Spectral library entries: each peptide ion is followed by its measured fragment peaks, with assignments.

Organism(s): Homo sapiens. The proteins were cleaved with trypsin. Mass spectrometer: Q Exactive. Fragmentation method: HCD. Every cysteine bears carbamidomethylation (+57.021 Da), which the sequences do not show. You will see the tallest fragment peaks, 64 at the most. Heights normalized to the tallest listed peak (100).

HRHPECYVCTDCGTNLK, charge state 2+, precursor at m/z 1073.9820
m/z: 199.182 Int.: 17.9
m/z: 204.090 Int.: 17.2
m/z: 227.178 Int.: 13.9
m/z: 260.200 Int.: 10.7 = y2
m/z: 277.145 Int.: 9.8 = b2-NH3
m/z: 294.171 Int.: 34.7 = b2
m/z: 374.244 Int.: 11.8 = y3
m/z: 383.229 Int.: 11.9
m/z: 388.297 Int.: 17.8
m/z: 431.230 Int.: 20.2 = b3
m/z: 503.324 Int.: 9.2
m/z: 532.317 Int.: 8.6 = y5
m/z: 657.328 Int.: 12.1 = b5
m/z: 692.346 Int.: 41.4 = y6
m/z: 746.399 Int.: 13.1
m/z: 747.413 Int.: 12.5
m/z: 887.905 Int.: 10.3
m/z: 908.405 Int.: 9.9 = y8
m/z: 917.477 Int.: 8.7
m/z: 935.880 Int.: 8.7 = b15-NH3²⁺
m/z: 943.967 Int.: 9.9
m/z: 944.418 Int.: 45.5
m/z: 944.893 Int.: 41.5
m/z: 960.491 Int.: 25.5
m/z: 960.996 Int.: 33.9
m/z: 980.422 Int.: 8.7 = b7
m/z: 986.960 Int.: 15.0
m/z: 987.435 Int.: 15.9
m/z: 988.491 Int.: 9.0
m/z: 989.518 Int.: 9.8
m/z: 991.996 Int.: 18.6
m/z: 992.479 Int.: 15.5
m/z: 1000.501 Int.: 13.5
m/z: 1000.993 Int.: 59.0
m/z: 1001.463 Int.: 43.0
m/z: 1001.942 Int.: 23.3
m/z: 1005.426 Int.: 9.3 = y16²⁺
m/z: 1009.988 Int.: 31.0
m/z: 1028.487 Int.: 11.0
m/z: 1029.534 Int.: 10.8
m/z: 1051.469 Int.: 10.5
m/z: 1052.475 Int.: 13.8
m/z: 1056.501 Int.: 18.9
m/z: 1065.038 Int.: 86.1
m/z: 1065.516 Int.: 100.0
m/z: 1065.995 Int.: 65.7
m/z: 1066.480 Int.: 26.4
m/z: 1068.443 Int.: 14.2 = y9
m/z: 1079.474 Int.: 19.4 = b8
m/z: 1117.546 Int.: 8.9
m/z: 1118.592 Int.: 9.9
m/z: 1247.669 Int.: 17.4
m/z: 1248.610 Int.: 12.2
m/z: 1375.735 Int.: 13.0
m/z: 1455.585 Int.: 39.7 = b11
m/z: 1503.791 Int.: 11.5
m/z: 1632.792 Int.: 10.5
m/z: 1633.797 Int.: 16.5
m/z: 1716.688 Int.: 14.2 = y14
m/z: 1717.666 Int.: 11.6
m/z: 1758.831 Int.: 8.5
m/z: 1759.831 Int.: 12.8
m/z: 1853.715 Int.: 10.7
m/z: 1854.778 Int.: 10.1
Confidence: 99%

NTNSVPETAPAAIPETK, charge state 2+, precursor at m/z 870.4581
m/z: 136.066 Int.: 3.8
m/z: 159.093 Int.: 7.2
m/z: 188.105 Int.: 4.5 = a2
m/z: 198.089 Int.: 3.1 = b2-H2O
m/z: 202.084 Int.: 4.3 = int(NS)
m/z: 204.116 Int.: 3.8
m/z: 216.100 Int.: 35.4 = b2
m/z: 227.106 Int.: 3.7 = int(PE)
m/z: 248.162 Int.: 6.9 = y2
m/z: 262.155 Int.: 5.0
m/z: 283.143 Int.: 8.1 = int(NSV-H2O)
m/z: 284.130 Int.: 3.9
m/z: 285.123 Int.: 4.9
m/z: 298.121 Int.: 5.7
m/z: 301.153 Int.: 2.9 = int(NSV)
m/z: 315.150 Int.: 5.3
m/z: 328.154 Int.: 4.2 = int(PET)
m/z: 330.145 Int.: 5.5 = b3
m/z: 353.225 Int.: 5.0 = int(PAAI)
m/z: 366.182 Int.: 3.0
m/z: 381.162 Int.: 7.3
m/z: 382.139 Int.: 6.4
m/z: 384.192 Int.: 5.5
m/z: 399.168 Int.: 46.4 = b4-H2O
m/z: 400.165 Int.: 9.9
m/z: 413.170 Int.: 7.7
m/z: 417.178 Int.: 19.1 = b4
m/z: 424.265 Int.: 3.8
m/z: 453.215 Int.: 6.3
m/z: 454.205 Int.: 3.3
m/z: 470.242 Int.: 9.0
m/z: 471.232 Int.: 6.0
m/z: 474.261 Int.: 41.1 = y4
m/z: 480.225 Int.: 8.5
m/z: 481.213 Int.: 8.8
m/z: 488.254 Int.: 4.5 = a5
m/z: 498.236 Int.: 23.0 = b5-H2O
m/z: 499.232 Int.: 8.0
m/z: 516.247 Int.: 4.9 = b5
m/z: 581.385 Int.: 4.0
m/z: 587.347 Int.: 5.1 = y5
m/z: 612.838 Int.: 4.0 = y12²⁺
m/z: 620.306 Int.: 3.5
m/z: 638.322 Int.: 13.5
m/z: 658.390 Int.: 3.8 = y6
m/z: 714.351 Int.: 23.1
m/z: 714.833 Int.: 7.7
m/z: 723.413 Int.: 3.6
m/z: 733.398 Int.: 7.1
m/z: 734.390 Int.: 2.9
m/z: 751.408 Int.: 28.1
m/z: 826.478 Int.: 22.2 = y8
m/z: 852.497 Int.: 2.9
m/z: 853.480 Int.: 3.7
m/z: 897.509 Int.: 5.2 = y9
m/z: 998.561 Int.: 5.4 = y10
m/z: 1015.530 Int.: 16.1
m/z: 1144.567 Int.: 3.3
m/z: 1166.545 Int.: 2.9
m/z: 1206.678 Int.: 3.2
m/z: 1224.665 Int.: 100.0 = y12
m/z: 1226.638 Int.: 16.7
m/z: 1323.741 Int.: 3.3 = y13
m/z: 1427.693 Int.: 19.0
Confidence: 99%